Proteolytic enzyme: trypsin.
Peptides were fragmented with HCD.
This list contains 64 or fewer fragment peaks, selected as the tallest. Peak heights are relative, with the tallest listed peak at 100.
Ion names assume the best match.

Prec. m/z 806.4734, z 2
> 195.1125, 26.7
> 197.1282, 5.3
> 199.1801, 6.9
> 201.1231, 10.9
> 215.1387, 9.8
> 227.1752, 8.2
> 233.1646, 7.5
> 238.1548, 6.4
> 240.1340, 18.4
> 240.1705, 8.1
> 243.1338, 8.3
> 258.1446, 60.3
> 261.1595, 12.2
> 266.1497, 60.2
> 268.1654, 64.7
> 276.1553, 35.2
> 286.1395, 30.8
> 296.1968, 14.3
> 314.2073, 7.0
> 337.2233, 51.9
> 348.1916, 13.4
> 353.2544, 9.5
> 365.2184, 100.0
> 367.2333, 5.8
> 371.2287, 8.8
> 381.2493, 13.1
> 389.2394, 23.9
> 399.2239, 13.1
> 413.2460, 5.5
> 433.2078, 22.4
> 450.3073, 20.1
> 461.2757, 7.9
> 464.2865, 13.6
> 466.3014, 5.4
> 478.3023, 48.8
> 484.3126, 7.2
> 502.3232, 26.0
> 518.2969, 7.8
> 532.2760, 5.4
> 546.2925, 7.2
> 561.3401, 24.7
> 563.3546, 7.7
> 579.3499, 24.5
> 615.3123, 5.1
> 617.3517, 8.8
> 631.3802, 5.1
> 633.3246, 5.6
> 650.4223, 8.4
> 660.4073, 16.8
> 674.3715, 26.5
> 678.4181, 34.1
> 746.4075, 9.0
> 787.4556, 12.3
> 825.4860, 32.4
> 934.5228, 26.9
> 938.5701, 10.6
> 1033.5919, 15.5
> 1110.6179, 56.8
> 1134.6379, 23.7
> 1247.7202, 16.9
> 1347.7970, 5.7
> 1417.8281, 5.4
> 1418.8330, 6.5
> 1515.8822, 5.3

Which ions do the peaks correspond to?
m/z 276.1553: y2 +EK
m/z 389.2394: y3 +L
m/z 502.3232: y4 +L
m/z 617.3517: y5 +D
m/z 674.3715: y6 +G
m/z 787.4556: y7 +L
m/z 934.5228: y8 +F
m/z 1033.5919: y9 +V
m/z 1134.6379: y10 +T
m/z 1247.7202: y11 +I
m/z 1417.8281: y13 +AV
m/z 195.1125: b2 +PP
m/z 266.1497: b3 +A
m/z 365.2184: b4 +V
m/z 478.3023: b5 +I
m/z 579.3499: b6 +T
m/z 678.4181: b7 +V
m/z 825.4860: b8 +F
m/z 938.5701: b9 +L
m/z 1110.6179: b11 +GD
m/z 258.1446: y2-H2O
m/z 371.2287: y3-H2O
m/z 484.3126: y4-H2O
m/z 561.3401: b6-H2O
m/z 660.4073: b7-H2O
m/z 238.1548: a3
m/z 337.2233: a4
m/z 450.3073: a5
m/z 650.4223: a7
m/z 197.1282: int(IT-H2O)
m/z 199.1801: int(LL-CO)
m/z 201.1231: int(TV)
m/z 215.1387: int(IT)
m/z 227.1752: int(LL)
m/z 233.1646: int(FL-CO)
m/z 243.1338: int(LE)
m/z 261.1595: int(FL)
m/z 268.1654: int(PAV)
m/z 286.1395: int(LGD)
m/z 296.1968: int(VIT-H2O)
m/z 314.2073: int(VIT)
m/z 348.1916: int(TVF)
m/z 381.2493: int(PAVI)
m/z 399.2239: int(LGDL)
m/z 433.2078: int(FLGD)
m/z 461.2757: int(ITVF)
m/z 1418.8330: y13 iso1

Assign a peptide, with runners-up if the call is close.
PPAVITVFLGDLLEK
Conf.: confident
Also possible: n/a

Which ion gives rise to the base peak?
For m/z 365.2184, the assignment is b4: the first 4 residues (PPAV), charge 1+.

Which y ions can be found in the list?
y2, y3, y4, y5, y6, y7, y8, y9, y10, y11 and y13.

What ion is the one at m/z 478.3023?
m/z 478.3023, ion b5, the first 5 residues (PPAVI), charge 1+.